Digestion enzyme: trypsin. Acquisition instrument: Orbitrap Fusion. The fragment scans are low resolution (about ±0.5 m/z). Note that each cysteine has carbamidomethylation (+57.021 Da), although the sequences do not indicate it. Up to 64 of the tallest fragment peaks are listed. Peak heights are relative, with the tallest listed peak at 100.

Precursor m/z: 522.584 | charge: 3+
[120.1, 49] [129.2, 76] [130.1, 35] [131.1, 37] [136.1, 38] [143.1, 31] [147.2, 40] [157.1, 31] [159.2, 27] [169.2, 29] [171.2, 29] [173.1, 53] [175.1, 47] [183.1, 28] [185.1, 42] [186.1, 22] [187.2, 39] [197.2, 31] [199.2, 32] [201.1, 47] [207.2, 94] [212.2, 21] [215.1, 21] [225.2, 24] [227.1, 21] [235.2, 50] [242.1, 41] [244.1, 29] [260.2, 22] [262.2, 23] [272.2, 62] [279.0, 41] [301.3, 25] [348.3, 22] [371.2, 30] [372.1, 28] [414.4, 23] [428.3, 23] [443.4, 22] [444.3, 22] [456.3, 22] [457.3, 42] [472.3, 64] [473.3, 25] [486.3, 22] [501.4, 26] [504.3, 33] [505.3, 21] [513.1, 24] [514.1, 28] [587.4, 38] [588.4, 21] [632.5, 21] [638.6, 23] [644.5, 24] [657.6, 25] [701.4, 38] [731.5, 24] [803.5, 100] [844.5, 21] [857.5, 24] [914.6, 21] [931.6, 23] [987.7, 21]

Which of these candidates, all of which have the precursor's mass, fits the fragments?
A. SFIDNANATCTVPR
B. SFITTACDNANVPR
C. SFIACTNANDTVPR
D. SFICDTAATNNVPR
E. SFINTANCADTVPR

C fits best. b and y ions matched: 9 for A, 9 for B, 12 for C, 8 for D and 9 for E.

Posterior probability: 99%
Explained peaks: 207.2 = a2 | 472.3 = y4 | 272.2 = y2 | 235.2 = b2 | 120.1 = imm F | 175.1 = y1 | 587.4 = y5 | 701.4 = y6 | 371.2 = y3 | 473.3 = y4 M+1 | 348.3 = b3 | 987.7 = y9